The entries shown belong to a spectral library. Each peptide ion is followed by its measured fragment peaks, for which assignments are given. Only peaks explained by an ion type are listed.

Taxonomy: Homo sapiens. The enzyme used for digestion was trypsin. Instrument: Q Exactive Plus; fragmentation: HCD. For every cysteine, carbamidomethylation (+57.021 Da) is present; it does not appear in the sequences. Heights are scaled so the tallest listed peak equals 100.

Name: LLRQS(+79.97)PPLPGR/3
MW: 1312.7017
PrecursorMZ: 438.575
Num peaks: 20
112.087 3 imm(R-NH3)
157.108 3 y1-H2O+
158.092 6 y1-NH3+
165.100 12 y3++
175.119 39 y1+
199.180 14 a2+
232.140 7 y2+
311.182 5 y3-H2O+
312.166 16 y3-NH3+
329.193 100 y3+
339.208 83 b6-H3PO4++
383.275 5 b3+
387.733 16 b7-H3PO4++
442.277 16 y4+
495.286 12 y9-H3PO4++
539.329 35 y5+
551.827 14 y10-H3PO4++
580.355 15 b5-H3PO4+
636.378 8 y6+
677.406 9 b6-H3PO4+
ID confidence: very high, 99%